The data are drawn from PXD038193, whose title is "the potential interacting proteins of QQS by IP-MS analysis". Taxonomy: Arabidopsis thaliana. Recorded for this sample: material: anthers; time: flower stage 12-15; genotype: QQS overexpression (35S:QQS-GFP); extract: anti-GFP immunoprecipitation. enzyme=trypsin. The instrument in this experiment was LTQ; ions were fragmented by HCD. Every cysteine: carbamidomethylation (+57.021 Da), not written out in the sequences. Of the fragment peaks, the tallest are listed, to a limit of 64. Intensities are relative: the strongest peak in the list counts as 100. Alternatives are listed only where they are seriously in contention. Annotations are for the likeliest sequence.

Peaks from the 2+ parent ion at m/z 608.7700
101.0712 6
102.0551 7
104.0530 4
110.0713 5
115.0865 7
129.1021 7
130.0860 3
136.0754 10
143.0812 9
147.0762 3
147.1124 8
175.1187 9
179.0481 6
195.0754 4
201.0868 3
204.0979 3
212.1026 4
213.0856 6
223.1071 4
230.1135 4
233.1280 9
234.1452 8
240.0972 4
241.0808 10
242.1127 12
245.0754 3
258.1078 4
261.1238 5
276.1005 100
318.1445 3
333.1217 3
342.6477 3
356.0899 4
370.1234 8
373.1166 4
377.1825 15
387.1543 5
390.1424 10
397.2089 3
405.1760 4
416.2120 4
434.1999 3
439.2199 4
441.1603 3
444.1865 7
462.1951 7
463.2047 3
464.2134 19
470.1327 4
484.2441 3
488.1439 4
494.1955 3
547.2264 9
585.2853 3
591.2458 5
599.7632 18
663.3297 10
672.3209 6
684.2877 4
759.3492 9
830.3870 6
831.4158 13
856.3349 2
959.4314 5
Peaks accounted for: 147.1124 is y1, 234.1452 is y2, 397.2089 is y3, 484.2441 is y4, 585.2853 is y5, 672.3209 is y6, 759.3492 is y7, 830.3870 is y8, 959.4314 is y9, 258.1078 is b2, 387.1543 is b3, 129.1021 is y1-H2O, 130.0860 is y1-NH3, 240.0972 is b2-H2O, 241.0808 is b2-NH3, 370.1234 is b3-NH3, 441.1603 is b4-NH3, 101.0712 is a1, 230.1135 is a2, 599.7632 is precursor-H2O++, 102.0551 is imm(E), 136.0754 is imm(Y)
Best match: QEEASSTSYSK
P(correct): 99%
Other candidates: none close
Modified residues: none
Share of listed intensity explained: 29%
Cleavages seen: 9 of 10
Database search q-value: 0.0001
Observed mass: 1215.525 Da